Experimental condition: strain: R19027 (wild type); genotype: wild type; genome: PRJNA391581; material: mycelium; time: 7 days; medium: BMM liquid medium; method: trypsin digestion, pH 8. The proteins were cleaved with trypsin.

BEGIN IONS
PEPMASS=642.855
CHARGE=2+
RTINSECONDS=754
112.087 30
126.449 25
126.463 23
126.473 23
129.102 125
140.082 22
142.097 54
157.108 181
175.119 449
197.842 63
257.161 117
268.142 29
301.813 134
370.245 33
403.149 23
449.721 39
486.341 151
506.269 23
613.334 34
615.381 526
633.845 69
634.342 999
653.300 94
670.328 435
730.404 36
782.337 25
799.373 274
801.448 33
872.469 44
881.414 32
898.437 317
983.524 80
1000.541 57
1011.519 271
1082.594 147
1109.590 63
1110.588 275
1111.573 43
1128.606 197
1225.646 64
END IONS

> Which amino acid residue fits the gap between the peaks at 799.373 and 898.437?
The observed gap, 99.064, agrees with the residue mass of valine (V), 99.068.

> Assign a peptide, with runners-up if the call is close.
RQQAADEVIVR
Probability: 0.99
Close rivals: nothing close

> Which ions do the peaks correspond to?
y1 (175.119), y4 (486.341), y5 (615.381), y6 (730.404), y7 (801.448), y8 (872.469), y9 (1000.541), y10 (1128.606), b6 (670.328), b7 (799.373), b8 (898.437), b8²⁺ (449.721), b9 (1011.519), b9²⁺ (506.269), b10 (1110.588), y1-H2O (157.108), y2-NH3 (257.161), y3-NH3 (370.245), y9-NH3 (983.524), y10-NH3 (1111.573), b2-NH3 (268.142), b6-NH3 (653.300), b7-NH3 (782.337), b8-NH3 (881.414), a10 (1082.594), precursor-H2O²⁺ (633.845), precursor-NH3²⁺ (634.342), imm(R-NH3) (112.087)

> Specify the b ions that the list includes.
b6, b7, b8, b9 and b10.

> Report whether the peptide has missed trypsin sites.
Cleavage was missed after R1, for a total of 1.

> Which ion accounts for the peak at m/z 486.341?
The ion y4 gives the peak at m/z 486.341; it corresponds to the last 4 residues (VIVR), charge 1+.

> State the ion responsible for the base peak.
At m/z 634.342: precursor-NH3²⁺, corresponding to the whole peptide after loss of ammonia.